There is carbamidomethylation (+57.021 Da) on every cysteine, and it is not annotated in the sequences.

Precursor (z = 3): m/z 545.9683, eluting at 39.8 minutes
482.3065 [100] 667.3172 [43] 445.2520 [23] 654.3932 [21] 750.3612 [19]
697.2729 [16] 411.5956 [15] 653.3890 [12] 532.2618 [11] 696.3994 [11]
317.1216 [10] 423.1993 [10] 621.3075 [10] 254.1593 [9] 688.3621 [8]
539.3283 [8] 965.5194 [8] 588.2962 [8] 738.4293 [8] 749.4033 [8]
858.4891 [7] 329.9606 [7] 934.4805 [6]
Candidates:
* ADVHMLTLTATPIPR (90%)
Monoisotopic mass: 1634.8814 Da
Precursor mass error: +1.0 ppm
Matched intensity: 54%
Cleavages seen: 4 of 14
Protein's organism: Caulobacter vibrioides
Neutral mass: 1634.883 Da
Residues whose order the peaks leave open: A1-H4, M5-L6, T7-T9, A10-T11, P12-R15
Peak labels:
254.1593	y2-H2O
423.1993	b4
482.3065	y4
654.3932	y6
667.3172	b6
750.3612	b7-H2O

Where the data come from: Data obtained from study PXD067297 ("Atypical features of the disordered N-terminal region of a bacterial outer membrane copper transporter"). Organism of origin: Caulobacter vibrioides NA1000. Conditions of this sample: strain: NA1000; medium: PYE. Cleaved with trypsin. Acquired on timsTOF Pro.